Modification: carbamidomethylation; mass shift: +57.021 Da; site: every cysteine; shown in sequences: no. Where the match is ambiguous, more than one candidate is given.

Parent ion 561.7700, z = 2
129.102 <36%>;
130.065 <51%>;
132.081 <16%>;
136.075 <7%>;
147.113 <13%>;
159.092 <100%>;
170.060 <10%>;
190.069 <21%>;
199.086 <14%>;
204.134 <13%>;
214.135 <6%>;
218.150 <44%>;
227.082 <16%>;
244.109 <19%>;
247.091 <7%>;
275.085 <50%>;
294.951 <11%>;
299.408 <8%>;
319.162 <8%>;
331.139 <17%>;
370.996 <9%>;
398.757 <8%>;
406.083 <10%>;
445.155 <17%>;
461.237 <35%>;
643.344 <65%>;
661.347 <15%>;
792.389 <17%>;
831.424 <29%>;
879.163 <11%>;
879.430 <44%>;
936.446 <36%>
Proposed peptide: WGSMTVNEAK - 90%
Chemical formula: C48H75N13O16S
Error: +7.0 ppm
Cleavages seen: 7 of 9
From protein: Suppressor of cytokine signaling 2 (SOCS2, O14508)
Residues: 50-59
Species: Homo sapiens
Neutral mass: 1121.525 Da
Order taken from the database: T5-V6, N7-E8
Ions assigned: 129.102 = y1-H2O, 147.113 = y1, 159.092 = W immonium, 218.150 = y2, 244.109 = b2, 331.139 = b3, 461.237 = y4, 643.344 = y6-H2O, 661.347 = y6, 792.389 = y7, 879.430 = y8, 936.446 = y9

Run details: This one is from Homo sapiens. Spectra were acquired by HCD fragmentation.